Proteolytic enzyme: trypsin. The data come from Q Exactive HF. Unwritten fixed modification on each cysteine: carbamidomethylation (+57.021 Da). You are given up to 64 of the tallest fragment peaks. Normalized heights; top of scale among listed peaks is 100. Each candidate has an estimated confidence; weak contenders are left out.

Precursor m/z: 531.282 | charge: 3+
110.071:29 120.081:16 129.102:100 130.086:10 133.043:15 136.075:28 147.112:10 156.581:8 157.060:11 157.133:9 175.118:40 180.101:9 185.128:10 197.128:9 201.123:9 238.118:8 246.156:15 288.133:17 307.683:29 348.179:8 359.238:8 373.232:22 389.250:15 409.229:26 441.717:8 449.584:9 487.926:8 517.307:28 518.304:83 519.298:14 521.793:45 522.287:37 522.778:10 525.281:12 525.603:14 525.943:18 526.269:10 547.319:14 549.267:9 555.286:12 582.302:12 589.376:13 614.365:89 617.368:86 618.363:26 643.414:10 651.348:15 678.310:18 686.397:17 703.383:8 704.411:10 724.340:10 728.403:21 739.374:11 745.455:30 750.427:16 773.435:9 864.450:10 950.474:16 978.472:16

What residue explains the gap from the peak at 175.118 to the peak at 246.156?
Observed difference: 71.038. Matching residue: alanine (A). Residue mass: 71.037.

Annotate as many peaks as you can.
{"120.08": "b2-NH3++", "133.04": "imm. C(cam)", "136.08": "imm. Y", "157.13": "int(LA-CO)", "175.12": "y1", "185.13": "int(LA)", "246.16": "y2", "307.68": "y6++", "359.24": "y3", "517.31": "y5", "518.30": "b4", "525.28": "parent-H2O+++", "525.60": "parent-NH3+++", "589.38": "a5", "614.37": "y6", "617.37": "b5", "686.40": "b6-H2O", "704.41": "b6", "728.40": "y7", "864.45": "b7", "978.47": "b8"}

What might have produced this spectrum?
RVVYVSCNPGTLAR
Confidence: secure

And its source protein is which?
RNA methyltransferase (BATR1942_00900, A0ABM5LTN3), residues 409 to 422.

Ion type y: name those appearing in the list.
y1, y2, y3, y5, y6 and y7.